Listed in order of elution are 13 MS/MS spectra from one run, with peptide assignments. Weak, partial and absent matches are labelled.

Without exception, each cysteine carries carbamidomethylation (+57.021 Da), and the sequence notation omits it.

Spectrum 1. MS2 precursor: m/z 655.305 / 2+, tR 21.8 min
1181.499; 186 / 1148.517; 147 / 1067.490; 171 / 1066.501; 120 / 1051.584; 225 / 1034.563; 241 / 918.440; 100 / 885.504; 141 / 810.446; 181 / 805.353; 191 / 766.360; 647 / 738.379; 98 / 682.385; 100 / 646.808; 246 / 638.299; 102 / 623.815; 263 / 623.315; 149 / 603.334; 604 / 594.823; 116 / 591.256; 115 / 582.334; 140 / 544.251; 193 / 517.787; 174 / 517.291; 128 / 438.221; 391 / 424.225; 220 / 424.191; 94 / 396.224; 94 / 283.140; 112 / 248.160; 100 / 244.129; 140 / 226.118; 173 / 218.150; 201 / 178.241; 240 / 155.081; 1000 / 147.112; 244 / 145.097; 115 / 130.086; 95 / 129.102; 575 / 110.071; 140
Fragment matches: -
Proposed peptides: no confident match
Neutral mass: 1308.595 Da

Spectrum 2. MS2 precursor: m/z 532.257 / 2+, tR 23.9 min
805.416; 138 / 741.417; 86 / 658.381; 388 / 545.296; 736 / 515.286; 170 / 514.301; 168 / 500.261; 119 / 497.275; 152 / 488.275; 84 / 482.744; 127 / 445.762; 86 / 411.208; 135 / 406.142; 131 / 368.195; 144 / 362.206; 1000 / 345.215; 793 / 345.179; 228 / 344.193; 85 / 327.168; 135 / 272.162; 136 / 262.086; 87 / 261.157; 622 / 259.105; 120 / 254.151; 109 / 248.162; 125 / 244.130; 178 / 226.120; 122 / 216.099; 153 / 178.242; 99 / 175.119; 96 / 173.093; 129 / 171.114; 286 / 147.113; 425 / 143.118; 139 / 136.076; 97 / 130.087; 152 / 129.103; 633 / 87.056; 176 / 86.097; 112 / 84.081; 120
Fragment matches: {"y1 +K": 147.113, "y2 +T": 248.162, "y3 +P": 345.215, "y4 +E[Methyl]": 488.275, "y5 +G": 545.296, "y6 +L": 658.381, "y7 +M[Oxidation]": 805.416, "b3 +GSN": 259.105, "b4 +M[Oxidation]": 406.142, "y1-H2O": 129.103, "y1-NH3": 130.087, "y7-CH4SO": 741.417, "precursor-CH4SO++": 500.261, "immonium K-NH3": 84.081, "immonium L/I": 86.097, "immonium N": 87.056}
Proposed peptides:
1) GSNM[Oxidation]LGE[Methyl]PTK	high, 90%
Neutral mass: 1062.499 Da

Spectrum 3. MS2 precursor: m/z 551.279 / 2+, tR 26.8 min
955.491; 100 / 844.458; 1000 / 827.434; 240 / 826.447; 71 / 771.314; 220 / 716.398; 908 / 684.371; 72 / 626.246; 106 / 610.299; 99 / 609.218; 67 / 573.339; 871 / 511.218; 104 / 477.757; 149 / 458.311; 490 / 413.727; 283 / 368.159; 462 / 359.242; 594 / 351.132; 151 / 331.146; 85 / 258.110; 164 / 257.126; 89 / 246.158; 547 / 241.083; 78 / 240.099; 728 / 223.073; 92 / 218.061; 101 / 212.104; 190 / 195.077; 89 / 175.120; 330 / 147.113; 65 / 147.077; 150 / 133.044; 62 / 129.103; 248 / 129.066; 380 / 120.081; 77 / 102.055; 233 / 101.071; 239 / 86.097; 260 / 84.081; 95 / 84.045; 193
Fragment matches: {"y1 +R": 175.120, "y2 +A": 246.158, "y3 +I": 359.242, "y4 +V": 458.311, "y5 +D": 573.339, "y6 +E[Methyl]": 716.398, "y7 +Q": 844.458, "b2 +EQ": 258.110, "y7-H2O": 826.447, "y7-NH3": 827.434, "y7-H2O++": 413.727, "y8-NH3": 955.491, "y8-H2O++": 477.757, "b2-H2O": 240.099, "b2-NH3": 241.083, "b3-H2O": 368.159, "b4-H2O": 511.218, "b5-H2O": 626.246, "a1": 102.055, "QQ internal": 257.126, "immonium E-H2O": 84.045, "immonium L/I": 86.097, "immonium Q": 101.071}
Proposed peptides:
1) EQQE[Methyl]DVIAR	high, 90%
Neutral mass: 1100.543 Da

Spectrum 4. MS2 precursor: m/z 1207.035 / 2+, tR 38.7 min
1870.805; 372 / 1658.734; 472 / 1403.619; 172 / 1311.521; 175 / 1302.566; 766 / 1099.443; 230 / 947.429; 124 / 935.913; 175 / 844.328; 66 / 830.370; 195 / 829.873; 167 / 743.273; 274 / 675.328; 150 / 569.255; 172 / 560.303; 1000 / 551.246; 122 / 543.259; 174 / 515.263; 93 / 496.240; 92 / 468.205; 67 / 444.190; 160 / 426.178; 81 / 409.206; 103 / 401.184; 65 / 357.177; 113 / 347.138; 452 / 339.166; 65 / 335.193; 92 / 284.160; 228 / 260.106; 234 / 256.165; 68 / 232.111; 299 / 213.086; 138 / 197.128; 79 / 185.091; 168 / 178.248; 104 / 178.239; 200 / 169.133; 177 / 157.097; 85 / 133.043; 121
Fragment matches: {"y3 +STK": 335.193, "y5 +PQ": 560.303, "y6 +D": 675.328, "y8 +E[Methyl]E": 947.429, "y11 +PE[Methyl]D": 1302.566, "y12 +T": 1403.619, "y15 +PSA": 1658.734, "y15++": 829.873, "y17 +PD": 1870.805, "y17++": 935.913, "b2 +CV": 260.106, "b3 +S": 347.138, "b4 +P": 444.190, "b5 +V": 543.259, "b4-H2O": 426.178, "a1": 133.043, "a2": 232.111, "a5": 515.263, "SP-CO internal": 157.097, "PV-CO internal": 169.133, "SP internal": 185.091, "PV internal": 197.128, "PD internal": 213.086, "VSP internal": 284.160, "PSAT internal": 357.177, "PVPD internal": 409.206, "PDPSA internal": 468.205, "PDPSAT internal": 569.255, "PE[Methyl]DE[Methyl]ED internal": 743.273, "y15++ iso1": 830.370}
Proposed peptides:
1) CVSPVPDPSATPE[Methyl]DE[Methyl]EDPQSTK	very low, 35%
2) CVSPVPDPSATPE[Methyl]DEE[Methyl]DPQSTK	very low, 35%
3) CVSPVPDPSATPED[Methyl]E[Methyl]EDPQSTK	very low, 10%
4) CVSPVPDPSATPED[Methyl]EE[Methyl]DPQSTK	very low, 10%
The fragments leave the site open.
Neutral mass: 2412.055 Da

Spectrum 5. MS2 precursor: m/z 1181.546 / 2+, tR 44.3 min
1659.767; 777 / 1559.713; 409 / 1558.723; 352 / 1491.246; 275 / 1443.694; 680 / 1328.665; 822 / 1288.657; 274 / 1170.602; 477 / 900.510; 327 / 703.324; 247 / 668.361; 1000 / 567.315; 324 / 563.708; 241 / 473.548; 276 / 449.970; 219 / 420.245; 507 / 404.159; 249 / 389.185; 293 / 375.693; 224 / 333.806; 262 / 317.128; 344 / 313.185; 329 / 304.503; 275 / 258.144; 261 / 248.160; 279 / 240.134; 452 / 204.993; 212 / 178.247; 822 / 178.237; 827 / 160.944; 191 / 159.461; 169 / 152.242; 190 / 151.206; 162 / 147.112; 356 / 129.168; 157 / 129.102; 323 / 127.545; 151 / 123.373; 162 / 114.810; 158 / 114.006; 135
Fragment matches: {"y1 +K": 147.112, "y2 +T": 248.160, "y4 +TA": 420.245, "y5 +F": 567.315, "y6 +T": 668.361, "y11": 1170.602, "y13 +GT": 1328.665, "y14 +N[Deamidated]": 1443.694, "y15 +D": 1558.723, "y16 +T": 1659.767, "b3 +LSG": 258.144, "b4 +M": 389.185, "b6 +QW": 703.324, "y1-H2O": 129.102, "b3-H2O": 240.134, "GMQ internal": 317.128, "SGMQ internal": 404.159, "y15 iso1": 1559.713}
Proposed peptides:
1) LSGMQWTDN[Deamidated]GTTTNSVTFTATK	very high, 99%
Taxon: Prevotella intermedia; Neutral mass: 2361.077 Da

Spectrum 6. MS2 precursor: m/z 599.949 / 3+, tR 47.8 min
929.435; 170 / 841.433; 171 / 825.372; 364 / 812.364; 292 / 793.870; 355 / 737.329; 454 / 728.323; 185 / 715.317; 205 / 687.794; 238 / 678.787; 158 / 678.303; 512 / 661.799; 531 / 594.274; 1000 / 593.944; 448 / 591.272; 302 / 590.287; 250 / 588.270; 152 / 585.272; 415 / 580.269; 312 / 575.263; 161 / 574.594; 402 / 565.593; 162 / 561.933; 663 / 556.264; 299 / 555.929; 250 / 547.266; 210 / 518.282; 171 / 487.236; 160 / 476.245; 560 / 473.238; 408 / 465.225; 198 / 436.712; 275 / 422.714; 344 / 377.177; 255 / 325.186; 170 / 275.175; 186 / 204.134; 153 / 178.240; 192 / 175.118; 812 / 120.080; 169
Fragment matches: {"y1 +R": 175.118, "y3 +SD": 377.177, "y4 +V": 476.245, "y5 +D": 591.272, "y6 +S": 678.303, "y7 +F": 825.372, "y12++": 687.794, "y13++ +V": 737.329, "y14++ +I": 793.870, "y15+++ +P": 561.933, "b3 +NPI": 325.186, "y12-H2O++": 678.787, "y13-H2O++": 728.323, "precursor-H2O+++": 593.944, "precursor-NH3+++": 594.274, "immonium F": 120.080}
Proposed peptides:
1) NPIVALPETFSDVSDR with a calcium ion in place of two protons (+37.947 Da) (unlocalised)	high, 90%
Neutral mass: 1796.825 Da

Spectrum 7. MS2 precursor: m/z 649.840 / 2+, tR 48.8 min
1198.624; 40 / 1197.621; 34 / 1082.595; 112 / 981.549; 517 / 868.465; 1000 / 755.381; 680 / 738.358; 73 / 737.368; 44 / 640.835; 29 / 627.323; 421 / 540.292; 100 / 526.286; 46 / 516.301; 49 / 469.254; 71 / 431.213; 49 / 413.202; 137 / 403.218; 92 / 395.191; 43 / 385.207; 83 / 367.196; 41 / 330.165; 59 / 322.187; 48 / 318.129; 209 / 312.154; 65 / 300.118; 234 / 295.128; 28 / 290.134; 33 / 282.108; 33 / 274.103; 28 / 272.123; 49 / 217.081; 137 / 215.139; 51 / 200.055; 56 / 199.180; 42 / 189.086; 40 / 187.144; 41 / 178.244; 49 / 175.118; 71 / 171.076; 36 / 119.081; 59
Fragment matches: {"y1 +R": 175.118, "y2 +F": 322.187, "y3 +F": 469.254, "y4 +A": 540.292, "y5 +S": 627.323, "y6 +Q": 755.381, "y7 +L": 868.465, "y8 +I": 981.549, "y9 +T": 1082.595, "y10 +N[Deamidated]": 1197.621, "b2 +TN[Deamidated]": 217.081, "b3 +T": 318.129, "b4 +I": 431.213, "y6-H2O": 737.368, "y6-NH3": 738.358, "b2-NH3": 200.055, "b3-H2O": 300.118, "b4-H2O": 413.202, "b5-H2O": 526.286, "a2": 189.086, "a3": 290.134, "a4": 403.218, "precursor-H2O++": 640.835, "TI-CO internal": 187.144, "TI internal": 215.139, "N[Deamidated]TI-H2O internal": 312.154, "N[Deamidated]TI internal": 330.165, "y10 iso1": 1198.624}
Proposed peptides:
1) TN[Deamidated]TILQSAFFR	very high, 98%
Neutral mass: 1297.665 Da

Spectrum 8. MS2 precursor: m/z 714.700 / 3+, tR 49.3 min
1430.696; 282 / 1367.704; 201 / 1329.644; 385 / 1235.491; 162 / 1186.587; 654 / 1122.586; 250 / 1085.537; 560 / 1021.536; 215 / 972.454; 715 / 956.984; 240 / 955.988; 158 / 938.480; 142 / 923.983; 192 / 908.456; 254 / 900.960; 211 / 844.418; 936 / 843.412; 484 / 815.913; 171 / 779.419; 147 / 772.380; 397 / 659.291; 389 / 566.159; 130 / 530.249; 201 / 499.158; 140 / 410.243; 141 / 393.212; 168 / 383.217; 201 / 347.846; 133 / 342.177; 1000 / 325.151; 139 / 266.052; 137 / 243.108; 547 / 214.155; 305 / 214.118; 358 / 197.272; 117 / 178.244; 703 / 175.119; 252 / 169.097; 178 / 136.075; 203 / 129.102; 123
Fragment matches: -
Proposed peptides: none found
Neutral mass: 2141.078 Da

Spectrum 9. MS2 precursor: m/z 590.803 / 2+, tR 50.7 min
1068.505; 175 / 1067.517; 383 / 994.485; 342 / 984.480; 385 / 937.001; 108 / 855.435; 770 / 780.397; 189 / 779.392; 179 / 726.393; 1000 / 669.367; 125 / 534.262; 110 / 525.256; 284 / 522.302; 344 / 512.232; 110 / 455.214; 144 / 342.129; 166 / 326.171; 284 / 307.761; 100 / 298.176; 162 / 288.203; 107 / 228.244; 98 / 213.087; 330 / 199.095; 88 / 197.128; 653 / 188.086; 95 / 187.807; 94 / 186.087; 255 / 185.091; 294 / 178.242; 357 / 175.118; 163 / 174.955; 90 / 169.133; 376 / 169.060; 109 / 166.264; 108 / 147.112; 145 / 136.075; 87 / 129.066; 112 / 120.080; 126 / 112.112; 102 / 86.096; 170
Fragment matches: -
Proposed peptides: unassigned
Neutral mass: 1179.591 Da

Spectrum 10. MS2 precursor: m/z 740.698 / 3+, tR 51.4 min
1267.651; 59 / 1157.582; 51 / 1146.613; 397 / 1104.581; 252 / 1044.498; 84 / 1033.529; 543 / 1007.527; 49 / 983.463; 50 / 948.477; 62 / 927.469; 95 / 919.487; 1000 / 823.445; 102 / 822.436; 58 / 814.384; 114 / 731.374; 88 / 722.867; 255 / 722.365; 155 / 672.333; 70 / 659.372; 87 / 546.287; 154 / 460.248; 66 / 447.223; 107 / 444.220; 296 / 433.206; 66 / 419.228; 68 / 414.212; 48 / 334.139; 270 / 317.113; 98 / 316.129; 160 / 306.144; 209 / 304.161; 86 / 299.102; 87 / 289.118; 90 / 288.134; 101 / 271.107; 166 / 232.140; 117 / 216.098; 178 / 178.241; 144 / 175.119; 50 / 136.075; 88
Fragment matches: {"y1 +R": 175.119, "y2 +G": 232.140, "y4 +PN[Deamidated]": 444.220, "y6 +ID": 672.333, "y8 +YL": 948.477, "b3 +LYH": 414.212, "b6 +VDW": 814.384, "b7 +I": 927.469, "immonium Y": 136.075}
Proposed peptides:
1) LYHVDWIPTM[Oxidation]YLIDPN[Deamidated]GR	high, 85%
Neutral mass: 2219.072 Da

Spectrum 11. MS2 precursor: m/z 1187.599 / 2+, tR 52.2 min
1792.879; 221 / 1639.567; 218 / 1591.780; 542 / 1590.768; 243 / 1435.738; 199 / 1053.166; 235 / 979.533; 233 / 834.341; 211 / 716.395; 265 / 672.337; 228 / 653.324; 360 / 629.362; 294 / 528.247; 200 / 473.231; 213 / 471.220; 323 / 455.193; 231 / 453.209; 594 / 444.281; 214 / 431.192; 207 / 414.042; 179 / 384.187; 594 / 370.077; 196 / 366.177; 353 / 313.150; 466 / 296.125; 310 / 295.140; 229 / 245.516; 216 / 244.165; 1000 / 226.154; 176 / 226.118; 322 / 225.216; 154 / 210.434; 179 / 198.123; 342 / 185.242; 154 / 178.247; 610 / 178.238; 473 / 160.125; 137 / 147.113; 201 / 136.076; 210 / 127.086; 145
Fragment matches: {"y1 +K": 147.113, "y2 +P": 244.165, "y4 +SI": 444.281, "y6 +GQ": 629.362, "y7 +S": 716.395, "y14": 1590.768, "b2 +[Delta:H(2)C(2)]-QA": 226.118, "b3 +S": 313.150, "b4 +A": 384.187, "b5 +S": 471.220, "y2-H2O": 226.154, "b3-H2O": 295.140, "b3-NH3": 296.125, "b4-H2O": 366.177, "b5-H2O": 453.209, "b7-H2O": 653.324, "a1": 127.086, "a2": 198.123, "YYQ internal": 455.193, "immonium Y": 136.076}
Proposed peptides:
1) [Delta:H(2)C(2)]-QASASLSLGTYYQYVSGQSIPK	low, 40%
Neutral mass: 2373.183 Da

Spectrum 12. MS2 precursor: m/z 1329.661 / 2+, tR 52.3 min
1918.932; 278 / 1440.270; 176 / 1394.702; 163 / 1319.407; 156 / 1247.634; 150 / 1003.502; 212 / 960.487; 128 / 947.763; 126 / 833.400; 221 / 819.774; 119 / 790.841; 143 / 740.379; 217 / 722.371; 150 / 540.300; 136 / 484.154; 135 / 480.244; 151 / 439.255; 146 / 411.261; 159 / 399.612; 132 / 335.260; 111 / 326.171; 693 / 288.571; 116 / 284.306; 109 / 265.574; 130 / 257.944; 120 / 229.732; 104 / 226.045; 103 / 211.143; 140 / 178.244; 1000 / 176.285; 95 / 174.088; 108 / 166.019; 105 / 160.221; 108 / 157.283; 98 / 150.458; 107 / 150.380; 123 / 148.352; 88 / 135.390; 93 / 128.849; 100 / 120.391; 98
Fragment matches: {"y7": 833.400, "y9 +GI": 1003.502, "y18": 1918.932, "b2 +PI": 211.143, "b3 +D": 326.171, "b4 +I": 439.255, "b5 +T": 540.300, "b7 +AE": 740.379, "b7-H2O": 722.371, "a4": 411.261}
Proposed peptides:
1) PIDITAEPAELDFGSVGINQVSEEK	high, 90%
Neutral mass: 2657.307 Da

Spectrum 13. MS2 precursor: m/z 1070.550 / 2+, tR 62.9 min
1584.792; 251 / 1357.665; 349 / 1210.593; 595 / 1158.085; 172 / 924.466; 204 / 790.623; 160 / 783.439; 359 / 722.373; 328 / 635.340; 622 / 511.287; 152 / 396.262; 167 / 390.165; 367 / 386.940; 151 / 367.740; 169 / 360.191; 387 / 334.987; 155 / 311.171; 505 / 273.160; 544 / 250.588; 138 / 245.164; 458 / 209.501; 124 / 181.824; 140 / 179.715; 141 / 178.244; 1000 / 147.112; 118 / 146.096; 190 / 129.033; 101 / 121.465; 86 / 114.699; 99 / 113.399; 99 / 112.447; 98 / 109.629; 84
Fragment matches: {"y1 +K": 147.112, "y5": 635.340, "y6 +S": 722.373, "y8 +TT": 924.466, "y11 +GQT": 1210.593, "y12 +F": 1357.665, "y14 +NL": 1584.792, "b2 +[Delta:H(2)C(2)]-VF": 273.160, "b3 +S": 360.191, "b7": 783.439, "a2": 245.164, "PVN internal": 311.171, "PYE internal": 390.165}
Proposed peptides:
1) [Delta:H(2)C(2)]-VFSPVNLFGQTTTSPYEVK	high, 85%
Neutral mass: 2139.085 Da

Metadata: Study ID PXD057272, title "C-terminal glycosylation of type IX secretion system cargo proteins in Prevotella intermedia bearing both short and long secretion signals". This one is from Prevotella intermedia ATCC 25611 = DSM 20706. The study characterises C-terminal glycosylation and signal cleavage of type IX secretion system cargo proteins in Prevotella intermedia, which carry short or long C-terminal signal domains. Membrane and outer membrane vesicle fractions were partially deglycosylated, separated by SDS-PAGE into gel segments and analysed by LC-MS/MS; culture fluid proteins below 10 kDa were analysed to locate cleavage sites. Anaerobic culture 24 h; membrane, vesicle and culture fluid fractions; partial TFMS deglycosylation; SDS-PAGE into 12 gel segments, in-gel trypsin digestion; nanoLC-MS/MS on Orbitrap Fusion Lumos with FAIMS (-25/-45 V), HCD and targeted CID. Sample conditions: strain: ATCC 25611; medium: brain-heart infusion and tryptic soy broth with hemin, vitamin K and cysteine; time: 24 h growth. Peptides were produced with trypsin as the protease. Spectra were recorded on Orbitrap Fusion Lumos using HCD fragmentation.